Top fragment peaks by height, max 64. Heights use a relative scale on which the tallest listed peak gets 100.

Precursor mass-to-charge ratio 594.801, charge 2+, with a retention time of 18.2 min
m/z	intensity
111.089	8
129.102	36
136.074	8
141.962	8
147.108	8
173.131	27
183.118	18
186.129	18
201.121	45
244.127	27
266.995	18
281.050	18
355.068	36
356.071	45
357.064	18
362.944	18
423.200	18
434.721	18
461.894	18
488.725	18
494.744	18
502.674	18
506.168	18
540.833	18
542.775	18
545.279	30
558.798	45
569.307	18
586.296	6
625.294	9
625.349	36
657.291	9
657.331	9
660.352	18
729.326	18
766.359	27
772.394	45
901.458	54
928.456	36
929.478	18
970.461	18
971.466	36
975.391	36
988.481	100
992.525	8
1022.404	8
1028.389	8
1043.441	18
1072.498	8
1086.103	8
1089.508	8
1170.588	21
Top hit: VTSEFNHINK
Chance of being right: 95%
Competing matches: none
Mods: none; Calculated mass: 1187.5935 Da; Intensity explained: 41%; Bonds covered: 5 of 9; Measured neutral mass: 1187.587 Da; Order not fixed by the main ion series: E4-F5, N6-I8, N9-K10
Peak assignments:
ion	m/z
y8	988.481
y7	901.458
b2	201.121
y1-H2O	129.102
y5	625.349
b8	928.456
y8-NH3	971.466
y9^2	545.279
a2	173.131
y2-NH3	244.127
y8^2	494.744
y8-H2O	970.461
y9-NH3	1072.498
precursor-NH3^2	586.296

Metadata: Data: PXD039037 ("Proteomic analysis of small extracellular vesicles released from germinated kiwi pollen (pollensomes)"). The material is from Actinidia chinensis. Conditions of this sample: material: extracellular vesicles from pollen; treatment: germinated pollen; medium: germination medium (10% sucrose, boric acid, calcium nitrate). Proteolysis was carried out with trypsin. Data acquired on TripleTOF 6600.